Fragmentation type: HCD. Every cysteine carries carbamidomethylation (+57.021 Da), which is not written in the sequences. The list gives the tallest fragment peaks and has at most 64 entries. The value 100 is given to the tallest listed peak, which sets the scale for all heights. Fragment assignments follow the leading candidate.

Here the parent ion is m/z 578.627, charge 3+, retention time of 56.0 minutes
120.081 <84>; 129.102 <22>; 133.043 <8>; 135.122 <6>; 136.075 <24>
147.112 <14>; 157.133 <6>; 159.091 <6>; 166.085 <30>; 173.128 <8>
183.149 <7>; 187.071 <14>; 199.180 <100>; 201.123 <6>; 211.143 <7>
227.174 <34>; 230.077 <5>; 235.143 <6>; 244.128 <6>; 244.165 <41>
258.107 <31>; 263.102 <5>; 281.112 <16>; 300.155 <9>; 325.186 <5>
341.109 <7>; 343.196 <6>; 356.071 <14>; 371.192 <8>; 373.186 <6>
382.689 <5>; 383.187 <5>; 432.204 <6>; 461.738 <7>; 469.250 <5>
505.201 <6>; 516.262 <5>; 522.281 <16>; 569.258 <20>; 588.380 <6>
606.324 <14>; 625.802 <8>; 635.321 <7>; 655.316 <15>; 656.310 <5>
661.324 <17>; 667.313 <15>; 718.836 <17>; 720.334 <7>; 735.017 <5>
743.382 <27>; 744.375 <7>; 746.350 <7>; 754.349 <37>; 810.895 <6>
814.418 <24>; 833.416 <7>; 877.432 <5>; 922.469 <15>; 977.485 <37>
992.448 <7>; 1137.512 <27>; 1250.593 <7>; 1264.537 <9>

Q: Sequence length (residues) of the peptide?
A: Length: 15 residues.

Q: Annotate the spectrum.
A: y(1) 147.112, y(2) 244.165, y(5) 606.324, y(6) 743.382, y(7) 814.418, y(8) 977.485, y(9) 1137.512, y(9)++ 569.258, y(10) 1250.593, y(10)++ 625.802, y(11)++ 661.324, y(12)++ 718.836, y(13)++ 754.349, y(14)++ 810.895, b(2) 227.174, y(1)-H2O 129.102, a(2) 199.180, internal AD 187.071, internal ADA 258.107, internal LAD 300.155, internal LADA 371.192, imm F 120.081, imm C(cam) 133.043, imm Y 136.075

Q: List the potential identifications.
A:
* ILADALCYAHTFNPK: 0.99

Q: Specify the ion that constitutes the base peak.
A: m/z 199.180 is identified as a(2), representing the first 2 residues (IL), charge 1+, minus CO.

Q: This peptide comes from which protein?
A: Cytosol aminopeptidase (LAP3, P28838), residues 370 to 384.